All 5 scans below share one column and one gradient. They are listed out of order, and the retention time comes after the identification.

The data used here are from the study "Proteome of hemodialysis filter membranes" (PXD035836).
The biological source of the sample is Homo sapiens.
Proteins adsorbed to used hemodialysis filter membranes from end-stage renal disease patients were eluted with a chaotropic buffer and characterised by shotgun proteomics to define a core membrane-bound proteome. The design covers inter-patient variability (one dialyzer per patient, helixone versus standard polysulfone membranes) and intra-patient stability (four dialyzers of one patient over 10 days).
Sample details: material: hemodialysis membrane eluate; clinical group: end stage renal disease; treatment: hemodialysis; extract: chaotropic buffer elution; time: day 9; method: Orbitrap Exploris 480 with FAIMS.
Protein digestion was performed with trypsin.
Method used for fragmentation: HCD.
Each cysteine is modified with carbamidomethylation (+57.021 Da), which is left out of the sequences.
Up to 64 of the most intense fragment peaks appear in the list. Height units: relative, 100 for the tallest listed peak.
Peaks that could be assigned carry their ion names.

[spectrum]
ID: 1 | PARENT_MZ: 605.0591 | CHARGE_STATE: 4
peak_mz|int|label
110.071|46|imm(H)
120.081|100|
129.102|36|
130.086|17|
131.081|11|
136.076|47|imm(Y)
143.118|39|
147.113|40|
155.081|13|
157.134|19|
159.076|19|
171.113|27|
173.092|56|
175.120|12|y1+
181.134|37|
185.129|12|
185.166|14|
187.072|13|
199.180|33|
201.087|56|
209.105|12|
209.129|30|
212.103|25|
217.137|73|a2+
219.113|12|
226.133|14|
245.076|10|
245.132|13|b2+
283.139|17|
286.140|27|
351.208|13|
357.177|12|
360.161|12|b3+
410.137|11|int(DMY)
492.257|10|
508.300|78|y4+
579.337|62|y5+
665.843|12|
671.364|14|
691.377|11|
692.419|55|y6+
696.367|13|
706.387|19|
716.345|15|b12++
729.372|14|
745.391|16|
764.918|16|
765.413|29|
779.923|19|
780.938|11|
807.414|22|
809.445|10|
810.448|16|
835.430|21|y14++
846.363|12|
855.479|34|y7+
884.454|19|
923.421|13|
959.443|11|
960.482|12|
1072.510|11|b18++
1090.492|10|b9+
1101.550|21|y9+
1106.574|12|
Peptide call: MLDEMKDNLLLDMYLAPHVR
Posterior probability: 99%
Retention time: 92.4 min

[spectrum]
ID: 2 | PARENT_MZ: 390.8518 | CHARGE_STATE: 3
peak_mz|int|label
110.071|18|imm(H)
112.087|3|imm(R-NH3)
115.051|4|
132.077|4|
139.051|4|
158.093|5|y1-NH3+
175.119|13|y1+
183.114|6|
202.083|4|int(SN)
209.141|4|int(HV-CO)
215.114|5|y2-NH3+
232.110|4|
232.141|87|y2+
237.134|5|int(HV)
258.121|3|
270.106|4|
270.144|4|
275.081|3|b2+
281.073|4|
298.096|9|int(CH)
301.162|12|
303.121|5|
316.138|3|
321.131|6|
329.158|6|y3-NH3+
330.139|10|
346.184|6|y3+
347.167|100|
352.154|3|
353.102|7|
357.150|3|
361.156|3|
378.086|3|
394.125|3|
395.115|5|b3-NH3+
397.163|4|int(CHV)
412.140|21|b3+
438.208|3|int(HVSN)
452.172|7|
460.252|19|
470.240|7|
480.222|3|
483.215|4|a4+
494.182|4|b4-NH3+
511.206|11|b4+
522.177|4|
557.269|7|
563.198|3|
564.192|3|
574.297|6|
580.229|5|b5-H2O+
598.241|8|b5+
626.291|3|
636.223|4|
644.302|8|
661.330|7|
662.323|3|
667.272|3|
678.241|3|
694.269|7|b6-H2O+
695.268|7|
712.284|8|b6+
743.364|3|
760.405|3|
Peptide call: NCHVSNLNGR
Posterior probability: 99%
Retention time: 18.1 min

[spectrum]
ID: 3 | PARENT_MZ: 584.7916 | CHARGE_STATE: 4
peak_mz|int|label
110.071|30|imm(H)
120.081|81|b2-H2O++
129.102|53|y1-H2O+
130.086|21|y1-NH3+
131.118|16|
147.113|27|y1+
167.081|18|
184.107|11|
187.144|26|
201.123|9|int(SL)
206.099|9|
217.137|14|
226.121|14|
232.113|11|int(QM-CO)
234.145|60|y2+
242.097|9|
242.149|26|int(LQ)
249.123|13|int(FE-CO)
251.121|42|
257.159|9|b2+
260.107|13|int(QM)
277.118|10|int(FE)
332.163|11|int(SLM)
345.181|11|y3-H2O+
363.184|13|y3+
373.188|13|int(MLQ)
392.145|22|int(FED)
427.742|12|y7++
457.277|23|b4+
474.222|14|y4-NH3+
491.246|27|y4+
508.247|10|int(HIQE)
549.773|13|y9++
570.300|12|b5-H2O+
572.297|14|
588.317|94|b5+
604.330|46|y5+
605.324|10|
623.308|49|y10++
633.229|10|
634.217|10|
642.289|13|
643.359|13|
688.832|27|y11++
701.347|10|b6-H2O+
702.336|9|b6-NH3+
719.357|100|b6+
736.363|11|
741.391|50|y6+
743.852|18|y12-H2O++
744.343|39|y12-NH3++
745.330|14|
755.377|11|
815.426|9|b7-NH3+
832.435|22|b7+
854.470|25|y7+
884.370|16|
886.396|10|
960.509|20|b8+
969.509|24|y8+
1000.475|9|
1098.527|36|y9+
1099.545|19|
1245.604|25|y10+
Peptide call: KQSLMMLQMFEDLHIQESK
Posterior probability: 99%
Retention time: 91.7 min

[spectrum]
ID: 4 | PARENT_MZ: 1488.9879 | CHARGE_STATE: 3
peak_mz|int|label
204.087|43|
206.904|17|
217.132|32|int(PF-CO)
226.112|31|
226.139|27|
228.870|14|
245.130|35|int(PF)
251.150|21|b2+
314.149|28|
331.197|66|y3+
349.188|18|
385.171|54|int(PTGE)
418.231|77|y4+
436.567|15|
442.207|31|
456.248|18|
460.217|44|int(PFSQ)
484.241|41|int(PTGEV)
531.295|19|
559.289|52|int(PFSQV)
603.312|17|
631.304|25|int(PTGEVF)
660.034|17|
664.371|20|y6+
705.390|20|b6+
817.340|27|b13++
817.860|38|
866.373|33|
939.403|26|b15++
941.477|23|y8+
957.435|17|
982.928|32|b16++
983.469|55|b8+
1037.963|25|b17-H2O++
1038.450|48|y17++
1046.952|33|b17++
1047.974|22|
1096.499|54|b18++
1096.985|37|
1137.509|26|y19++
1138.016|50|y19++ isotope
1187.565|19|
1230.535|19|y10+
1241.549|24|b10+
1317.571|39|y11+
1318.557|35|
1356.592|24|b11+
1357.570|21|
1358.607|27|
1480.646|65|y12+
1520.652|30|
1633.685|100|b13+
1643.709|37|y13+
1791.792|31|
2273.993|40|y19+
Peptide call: IHHGFLYDEEDYNPFSQVPTGEVFYYSCEYNFVSPSK
Posterior probability: 99%
Retention time: 93.2 min

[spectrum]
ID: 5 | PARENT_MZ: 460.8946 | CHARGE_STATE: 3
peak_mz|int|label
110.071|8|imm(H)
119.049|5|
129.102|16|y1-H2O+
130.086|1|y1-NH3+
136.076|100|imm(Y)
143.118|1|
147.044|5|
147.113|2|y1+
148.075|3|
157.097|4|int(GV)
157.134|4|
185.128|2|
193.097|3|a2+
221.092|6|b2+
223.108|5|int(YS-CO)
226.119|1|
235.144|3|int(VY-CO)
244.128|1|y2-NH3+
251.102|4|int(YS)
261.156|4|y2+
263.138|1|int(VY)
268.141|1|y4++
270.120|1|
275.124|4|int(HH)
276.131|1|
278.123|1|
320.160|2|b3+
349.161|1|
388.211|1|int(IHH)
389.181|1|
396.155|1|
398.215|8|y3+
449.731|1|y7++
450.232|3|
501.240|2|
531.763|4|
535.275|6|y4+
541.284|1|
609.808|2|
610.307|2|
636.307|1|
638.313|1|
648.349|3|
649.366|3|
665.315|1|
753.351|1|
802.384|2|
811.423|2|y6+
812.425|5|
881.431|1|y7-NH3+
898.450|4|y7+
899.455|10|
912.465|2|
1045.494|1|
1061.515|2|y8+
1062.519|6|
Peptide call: YGVYSYIHHNK
Posterior probability: 99%
Retention time: 33.6 min